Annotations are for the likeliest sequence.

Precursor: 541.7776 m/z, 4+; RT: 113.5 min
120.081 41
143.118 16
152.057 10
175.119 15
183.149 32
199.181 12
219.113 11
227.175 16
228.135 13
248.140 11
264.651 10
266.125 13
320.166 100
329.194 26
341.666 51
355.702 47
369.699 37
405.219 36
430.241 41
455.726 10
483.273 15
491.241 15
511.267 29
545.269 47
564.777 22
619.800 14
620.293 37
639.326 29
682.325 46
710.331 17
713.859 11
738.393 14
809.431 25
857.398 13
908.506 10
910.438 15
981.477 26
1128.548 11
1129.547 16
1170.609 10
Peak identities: 120.081 imm. F, 175.119 y1, 183.149 a2, 219.113 int. FA, 228.135 int. QV, 266.125 int. HQ, 320.166 b5^2, 329.194 y3, 341.666 y6^2, 369.699 b6^2, 405.219 b7^2, 430.241 y4, 455.726 y8^2, 483.273 a4, 491.241 y9^2, 511.267 b4, 545.269 y5, 564.777 y10^2, 619.800 y11-H2O^2, 620.293 y11-NH3^2, 639.326 b5, 682.325 y6, 713.859 y13^2, 738.393 b6, 809.431 b7, 908.506 b8, 910.438 y8, 981.477 y9, 1128.548 y10
Proposed peptide: PIYHQVAVQFADLHDTPGR
Reliability: very high
Molecular formula: C98H146N28O28
Calculated monoisotopic mass: 2163.0861 Da
Intensity explained: 82%
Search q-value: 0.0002
Protein: Acetyl-CoA carboxylase 1 (ACACA, Q13085)
Protein positions: 2177-2195
Peptide ends: one end was not made by the enzyme

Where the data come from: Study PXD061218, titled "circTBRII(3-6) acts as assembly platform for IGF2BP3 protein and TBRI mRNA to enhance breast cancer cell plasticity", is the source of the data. The sample was sourced from Homo sapiens. Conditions of this sample: strain: MDA-MB-231; material: cell lysate; extract: RNA pull-down with biotinylated antisense probe, on-bead tryptic digest. The proteins underwent trypsin digestion. Spectra were recorded on Orbitrap Exploris 480 using HCD fragmentation.